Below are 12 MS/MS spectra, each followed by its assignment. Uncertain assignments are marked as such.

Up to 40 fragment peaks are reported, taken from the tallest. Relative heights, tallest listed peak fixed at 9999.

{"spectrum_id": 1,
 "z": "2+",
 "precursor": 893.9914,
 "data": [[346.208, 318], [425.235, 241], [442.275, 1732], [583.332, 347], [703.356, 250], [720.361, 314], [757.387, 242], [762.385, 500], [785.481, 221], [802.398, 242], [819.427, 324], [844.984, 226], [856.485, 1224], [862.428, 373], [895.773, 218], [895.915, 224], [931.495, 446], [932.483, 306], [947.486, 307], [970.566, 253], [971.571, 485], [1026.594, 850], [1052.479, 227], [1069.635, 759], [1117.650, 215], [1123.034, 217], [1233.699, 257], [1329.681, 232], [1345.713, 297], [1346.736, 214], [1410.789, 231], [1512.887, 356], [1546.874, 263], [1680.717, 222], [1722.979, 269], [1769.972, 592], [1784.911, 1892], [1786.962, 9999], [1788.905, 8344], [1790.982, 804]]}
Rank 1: M(ox)QTGIK(hib)AVDSLVPIGR
How sure: 0.30
Alternatives: M(ox)QTGLK(hib)AVDSLVPIGR (0.10)
The sequence fits with Ile and with Leu.
Precursor neutral mass: 1785.968 Da
Assigned peaks for the first candidate:
ion	m/z
y(4)	442.275
y(8)	856.485
b(8)	931.495
y(10)	1026.594
b(12)	1345.713
prec	1786.962

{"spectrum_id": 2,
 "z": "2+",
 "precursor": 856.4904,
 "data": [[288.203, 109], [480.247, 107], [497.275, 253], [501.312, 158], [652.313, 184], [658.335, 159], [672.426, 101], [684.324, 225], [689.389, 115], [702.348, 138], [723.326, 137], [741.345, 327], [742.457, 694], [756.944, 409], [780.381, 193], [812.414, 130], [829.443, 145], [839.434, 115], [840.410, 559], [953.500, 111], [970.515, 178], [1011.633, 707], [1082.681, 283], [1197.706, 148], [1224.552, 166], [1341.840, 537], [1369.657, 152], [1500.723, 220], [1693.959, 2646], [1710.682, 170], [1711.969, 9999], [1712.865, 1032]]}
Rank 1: QATK(hib)DAGVIAGLNVLR
How sure: 0.35
Alternatives: none
Precursor neutral mass: 1710.966 Da
Assigned peaks:
ion	m/z
y(2)	288.203
b(4)-H2O	497.275
y(4)	501.312
b(6)-NH3	684.324
b(7)-NH3	741.345
y(7)	742.457
y(14)^2+	756.944
b(8)-H2O	839.434
b(8)-NH3	840.410
b(9)-NH3	953.500
b(9)	970.515
y(10)	1011.633
y(11)	1082.681
y(12)	1197.706
prec	1711.969

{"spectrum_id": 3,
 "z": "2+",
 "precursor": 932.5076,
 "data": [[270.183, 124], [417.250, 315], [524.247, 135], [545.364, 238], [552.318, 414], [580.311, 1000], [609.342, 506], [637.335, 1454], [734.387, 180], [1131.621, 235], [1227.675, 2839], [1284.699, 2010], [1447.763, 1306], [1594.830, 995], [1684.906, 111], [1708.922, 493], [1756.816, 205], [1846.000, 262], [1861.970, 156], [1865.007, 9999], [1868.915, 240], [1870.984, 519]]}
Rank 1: GVLFYGPPGC(cam)GK(hib)TLLAK
How sure: 0.40
Alternatives: none
Precursor neutral mass: 1863.001 Da
Assigned peaks:
ion	m/z
b(3)	270.183
b(4)	417.250
y(5)	545.364
a(5)	552.318
b(5)	580.311
a(6)	609.342
b(6)	637.335
b(7)	734.387
y(11)	1227.675
y(12)	1284.699
y(13)	1447.763
y(14)	1594.830

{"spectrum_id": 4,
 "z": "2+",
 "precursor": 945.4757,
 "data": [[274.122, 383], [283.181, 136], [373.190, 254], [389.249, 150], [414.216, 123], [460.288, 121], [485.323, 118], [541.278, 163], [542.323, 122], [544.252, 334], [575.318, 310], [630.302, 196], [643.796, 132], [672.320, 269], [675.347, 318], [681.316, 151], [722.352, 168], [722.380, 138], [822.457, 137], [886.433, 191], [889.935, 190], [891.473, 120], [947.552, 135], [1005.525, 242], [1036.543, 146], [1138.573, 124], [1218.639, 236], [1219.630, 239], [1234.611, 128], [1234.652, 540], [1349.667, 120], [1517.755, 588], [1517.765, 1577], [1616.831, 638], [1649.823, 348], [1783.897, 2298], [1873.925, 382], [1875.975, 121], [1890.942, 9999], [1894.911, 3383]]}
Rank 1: LC(cam)VPAMNVNDSVTK(hib)QK
How sure: 0.30
Alternatives: LC(cam)VPAMNVNDSVTKQK(hib) (0.05)
The fragments leave the site open.
Precursor neutral mass: 1888.937 Da
Assigned peaks for the first candidate:
ion	m/z
b(2)	274.122
b(3)	373.190
b(5)	541.278
b(6)	672.320
y(11)^2+	675.347
y(7)	891.473
y(8)	1005.525
y(10)	1218.639
y(11)	1349.667
y(13)	1517.765
y(14)	1616.831

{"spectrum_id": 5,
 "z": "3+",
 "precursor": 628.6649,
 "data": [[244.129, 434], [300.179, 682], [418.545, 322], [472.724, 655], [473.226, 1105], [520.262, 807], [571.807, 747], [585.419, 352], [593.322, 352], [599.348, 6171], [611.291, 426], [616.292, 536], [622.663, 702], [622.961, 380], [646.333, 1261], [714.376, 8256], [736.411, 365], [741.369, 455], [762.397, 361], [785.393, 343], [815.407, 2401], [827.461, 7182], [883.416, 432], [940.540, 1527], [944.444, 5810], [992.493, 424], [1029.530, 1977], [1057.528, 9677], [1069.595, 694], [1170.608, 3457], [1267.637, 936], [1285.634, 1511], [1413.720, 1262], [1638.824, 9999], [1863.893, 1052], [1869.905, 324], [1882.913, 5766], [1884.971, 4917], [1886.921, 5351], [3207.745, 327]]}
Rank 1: GHYTIGK(cm)EIIDPVLDR
How sure: 0.40
Alternatives: none
Precursor neutral mass: 1882.973 Da
Assigned peaks:
ion	m/z
int. GK(cm)	244.129
y(5)^2+	300.179
b(8)^2+	472.724
b(9)-H2O^2+	520.262
y(5)	599.348
b(6)-H2O	611.291
prec-H2O^3+	622.663
y(6)	714.376
b(7)	815.407
y(7)	827.461
y(8)	940.540
b(8)	944.444
a(9)	1029.530
b(9)	1057.528
y(9)	1069.595
b(10)	1170.608
b(11)-H2O	1267.637
b(11)	1285.634

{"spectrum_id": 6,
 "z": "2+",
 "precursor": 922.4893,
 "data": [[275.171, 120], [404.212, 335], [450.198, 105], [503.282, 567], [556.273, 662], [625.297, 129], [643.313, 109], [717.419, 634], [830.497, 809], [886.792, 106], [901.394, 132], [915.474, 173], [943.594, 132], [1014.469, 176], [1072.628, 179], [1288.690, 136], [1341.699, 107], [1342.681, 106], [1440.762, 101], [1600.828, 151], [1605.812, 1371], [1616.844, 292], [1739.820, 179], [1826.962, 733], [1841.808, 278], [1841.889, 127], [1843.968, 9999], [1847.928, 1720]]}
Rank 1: LNEQASEEILK(hib)VEQK
How sure: 0.90
Alternatives: none
Matched intensity: 74% | Backbone bonds with an ion: 10 of 14 | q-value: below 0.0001 | Precursor neutral mass: 1842.964 Da | Order taken from the database: L1-N2, E3-A5, Q14-K15
Assigned peaks:
ion	m/z
y(2)	275.171
y(3)	404.212
y(4)	503.282
b(5)	556.273
b(6)-H2O	625.297
b(6)	643.313
y(5)	717.419
y(6)	830.497
b(8)	901.394
y(7)	943.594
b(9)	1014.469
y(8)	1072.628
y(10)	1288.690
b(11)	1341.699
b(12)	1440.762
y(13)	1616.844
prec	1843.968

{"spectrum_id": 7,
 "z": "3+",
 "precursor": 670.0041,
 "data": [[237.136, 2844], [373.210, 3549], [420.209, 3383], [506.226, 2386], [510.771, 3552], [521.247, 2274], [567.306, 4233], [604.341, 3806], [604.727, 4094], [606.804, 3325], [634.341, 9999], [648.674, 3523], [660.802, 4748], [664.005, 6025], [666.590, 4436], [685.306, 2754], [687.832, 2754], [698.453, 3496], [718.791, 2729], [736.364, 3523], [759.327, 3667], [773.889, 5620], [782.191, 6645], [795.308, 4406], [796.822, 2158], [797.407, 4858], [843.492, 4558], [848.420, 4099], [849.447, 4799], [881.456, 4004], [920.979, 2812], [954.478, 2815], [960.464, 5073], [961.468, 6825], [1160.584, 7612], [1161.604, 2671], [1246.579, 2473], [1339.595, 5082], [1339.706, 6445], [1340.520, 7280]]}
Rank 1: M(ox)KETQK(hib)SIYYITGESK
How sure: 0.40
Alternatives: none
Precursor neutral mass: 2006.990 Da
Assigned peaks:
ion	m/z
y(4)	420.209
b(4)	506.226
y(5)	521.247
y(6)	634.341
prec-CH4SO^3+	648.674
prec-H2O^3+	664.005
b(10)^2+	687.832
y(7)	797.407
b(6)	848.420
y(8)	960.464
y(10)	1160.584

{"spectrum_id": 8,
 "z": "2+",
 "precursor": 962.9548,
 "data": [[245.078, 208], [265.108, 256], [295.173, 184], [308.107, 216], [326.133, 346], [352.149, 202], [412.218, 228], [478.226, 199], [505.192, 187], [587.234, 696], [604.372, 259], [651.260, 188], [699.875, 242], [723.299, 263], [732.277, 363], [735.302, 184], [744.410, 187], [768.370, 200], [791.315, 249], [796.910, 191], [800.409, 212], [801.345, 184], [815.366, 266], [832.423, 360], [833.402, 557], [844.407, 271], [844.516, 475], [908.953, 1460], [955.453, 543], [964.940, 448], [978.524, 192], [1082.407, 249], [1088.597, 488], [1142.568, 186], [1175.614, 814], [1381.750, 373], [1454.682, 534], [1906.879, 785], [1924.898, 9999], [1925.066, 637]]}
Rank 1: EDVQDYSEDLQEIKK(hib)
How sure: 0.30
Alternatives: EDVQDYSEDLQEIK(hib)K (0.10)
The fragments leave the site open.
Precursor neutral mass: 1923.895 Da
Assigned peaks for the first candidate:
ion	m/z
b(2)	245.078
b(3)-H2O	326.133
b(5)	587.234
b(6)-H2O	732.277
y(6)	844.516
y(8)	1088.597
y(9)	1175.614
prec	1924.898

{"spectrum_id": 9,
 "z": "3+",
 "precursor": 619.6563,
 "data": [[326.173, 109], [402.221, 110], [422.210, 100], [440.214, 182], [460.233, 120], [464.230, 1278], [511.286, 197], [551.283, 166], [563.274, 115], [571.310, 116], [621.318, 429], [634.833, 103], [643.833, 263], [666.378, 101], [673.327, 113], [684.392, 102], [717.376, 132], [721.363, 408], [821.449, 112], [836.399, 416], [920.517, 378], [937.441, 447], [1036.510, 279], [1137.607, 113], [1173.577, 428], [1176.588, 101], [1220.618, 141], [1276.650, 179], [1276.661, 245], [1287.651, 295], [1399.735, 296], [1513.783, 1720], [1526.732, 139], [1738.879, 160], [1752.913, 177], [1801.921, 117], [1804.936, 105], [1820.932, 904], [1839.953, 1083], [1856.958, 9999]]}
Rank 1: EK(hib)NLLHVTDTGVGMTR
How sure: 0.85
Alternatives: none
Matched intensity: 80% | Backbone bonds with an ion: 9 of 15 | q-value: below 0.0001 | Protein's organism: Mus musculus | Precursor neutral mass: 1855.947 Da | Order taken from the database: E1-K2, T10-V12, G13-R16
Assigned peaks:
ion	m/z
b(2)-H2O	326.173
b(6)-H2O^2+	402.221
b(3)-H2O	440.214
y(4)	464.230
b(8)^2+	511.286
b(4)	571.310
y(12)-H2O^2+	634.833
y(12)^2+	643.833
b(5)-H2O	666.378
b(5)	684.392
b(13)-NH3^2+	717.376
y(7)	721.363
b(6)	821.449
y(8)	836.399
b(7)	920.517
y(9)	937.441
y(10)	1036.510
y(11)	1173.577
b(10)-NH3	1220.618
b(11)-H2O	1276.650
y(13)	1399.735
y(14)	1513.783
prec	1856.958

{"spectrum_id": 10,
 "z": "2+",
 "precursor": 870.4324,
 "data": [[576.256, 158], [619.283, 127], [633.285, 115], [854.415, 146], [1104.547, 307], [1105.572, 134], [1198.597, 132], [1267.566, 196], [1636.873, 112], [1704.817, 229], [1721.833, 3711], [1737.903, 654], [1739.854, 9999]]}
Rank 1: QHGDVVSAIK(lac)GGGDEAK
How sure: 0.35
Alternatives: none
Precursor neutral mass: 1738.850 Da
Assigned peaks:
ion	m/z
y(6)	576.256
b(6)-NH3	619.283
y(7)	633.285
y(11)	1104.547
prec	1739.854

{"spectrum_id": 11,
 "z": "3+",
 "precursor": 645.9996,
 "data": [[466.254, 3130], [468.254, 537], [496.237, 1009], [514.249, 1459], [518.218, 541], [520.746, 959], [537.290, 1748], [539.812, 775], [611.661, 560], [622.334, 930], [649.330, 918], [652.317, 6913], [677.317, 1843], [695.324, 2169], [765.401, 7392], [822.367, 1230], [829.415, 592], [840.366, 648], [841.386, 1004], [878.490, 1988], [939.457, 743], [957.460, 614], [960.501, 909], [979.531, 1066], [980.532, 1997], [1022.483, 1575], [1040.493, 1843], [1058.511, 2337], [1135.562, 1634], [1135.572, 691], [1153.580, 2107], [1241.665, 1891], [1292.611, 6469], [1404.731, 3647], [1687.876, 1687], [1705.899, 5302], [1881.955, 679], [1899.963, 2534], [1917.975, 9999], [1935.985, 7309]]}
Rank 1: ETSK(hib)YYVTIIDAPGHR
How sure: 0.90
Alternatives: none
Matched intensity: 62% | Backbone bonds with an ion: 10 of 15 | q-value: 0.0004 | Protein's organism: Mus musculus | Precursor neutral mass: 1934.977 Da | Order taken from the database: E1-T2, S3-K4, P13-R16
Assigned peaks:
ion	m/z
y(4)	466.254
b(4)-H2O	514.249
b(8)-H2O^2+	520.746
y(5)	537.290
y(10)^2+	539.812
y(6)	652.317
b(5)-H2O	677.317
b(5)	695.324
y(7)	765.401
y(8)	878.490
b(7)-H2O	939.457
b(7)	957.460
y(9)	979.531
b(8)-H2O	1040.493
b(8)	1058.511
b(9)-H2O	1153.580
y(11)	1241.665
y(12)	1404.731
y(14)-H2O	1687.876
y(14)	1705.899
prec	1935.985

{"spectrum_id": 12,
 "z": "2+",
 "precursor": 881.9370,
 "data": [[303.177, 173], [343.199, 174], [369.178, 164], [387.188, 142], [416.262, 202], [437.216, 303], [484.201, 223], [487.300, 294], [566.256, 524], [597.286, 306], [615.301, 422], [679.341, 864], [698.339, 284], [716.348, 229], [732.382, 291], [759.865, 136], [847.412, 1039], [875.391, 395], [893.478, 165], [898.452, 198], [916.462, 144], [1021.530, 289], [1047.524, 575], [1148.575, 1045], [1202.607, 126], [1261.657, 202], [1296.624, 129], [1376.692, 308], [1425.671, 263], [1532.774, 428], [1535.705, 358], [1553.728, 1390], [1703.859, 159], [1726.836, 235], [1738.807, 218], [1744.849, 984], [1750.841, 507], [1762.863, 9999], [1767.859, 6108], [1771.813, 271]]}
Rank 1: ETGVDLTK(lac)DNMALQR
How sure: 0.90
Alternatives: none
Matched intensity: 55% | Backbone bonds with an ion: 10 of 14 | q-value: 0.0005 | Protein's organism: Mus musculus | Precursor neutral mass: 1761.859 Da | Order taken from the database: E1-T2, G3-V4, N10-M11, Q14-R15
Assigned peaks:
ion	m/z
y(2)	303.177
b(4)-H2O	369.178
b(4)	387.188
y(3)	416.262
b(5)-H2O	484.201
y(4)	487.300
b(6)-H2O	597.286
b(6)	615.301
b(7)-H2O	698.339
b(7)	716.348
y(6)	732.382
y(7)	847.412
b(8)-H2O	898.452
b(8)	916.462
y(8)	1047.524
y(9)	1148.575
y(10)	1261.657
y(11)	1376.692
y(13)	1532.774
prec	1762.863

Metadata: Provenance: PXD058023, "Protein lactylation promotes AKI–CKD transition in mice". Species of origin: Mus musculus. The protease used was trypsin. What were the spectra measured on? timsTOF Pro. Charge deconvolution was applied to those fragments whose charge was readable.